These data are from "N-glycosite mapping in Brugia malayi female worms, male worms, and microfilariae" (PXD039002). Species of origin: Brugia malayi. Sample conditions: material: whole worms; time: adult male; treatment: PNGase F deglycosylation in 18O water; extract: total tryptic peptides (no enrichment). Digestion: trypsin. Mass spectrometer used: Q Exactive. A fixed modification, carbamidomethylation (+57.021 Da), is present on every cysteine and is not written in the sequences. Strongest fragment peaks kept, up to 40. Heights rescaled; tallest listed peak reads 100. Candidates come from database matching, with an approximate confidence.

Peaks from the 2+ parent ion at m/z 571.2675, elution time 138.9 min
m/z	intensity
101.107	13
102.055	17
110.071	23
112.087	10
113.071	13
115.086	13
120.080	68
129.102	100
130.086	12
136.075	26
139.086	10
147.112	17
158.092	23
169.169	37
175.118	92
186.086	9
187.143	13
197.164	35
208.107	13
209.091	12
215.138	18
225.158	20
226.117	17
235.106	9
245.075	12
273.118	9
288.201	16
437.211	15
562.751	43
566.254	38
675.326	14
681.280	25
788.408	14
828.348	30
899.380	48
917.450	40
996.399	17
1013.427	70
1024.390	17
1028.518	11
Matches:
1. KNAFDEFDR	0.99
Elemental formula: C50H72N14O17
Monoisotopic mass: 1140.5200 Da
Error: +0.4 ppm
Organism: Brugia malayi
Measured neutral mass: 1140.520 Da
Fragment matches:
101.107	13	a1
102.055	17	imm. E
110.071	23	?
112.087	10	imm. R-NH3
113.071	13	?
115.086	13	?
120.080	68	imm. F
129.102	100	?
130.086	12	?
136.075	26	?
139.086	10	?
147.112	17	?
158.092	23	y1-NH3
169.169	37	?
175.118	92	y1
186.086	9	NA internal
187.143	13	?
197.164	35	?
208.107	13	?
209.091	12	?
215.138	18	?
225.158	20	?
226.117	17	b2-NH3
235.106	9	?
245.075	12	DE internal
273.118	9	y2-NH3
288.201	16	?
437.211	15	y3
562.751	43	precursor-NH3^2
566.254	38	y4
675.326	14	?
681.280	25	y5
788.408	14	?
828.348	30	y6
899.380	48	y7
917.450	40	?
996.399	17	y8-NH3
1013.427	70	y8
1024.390	17	?
1028.518	11	?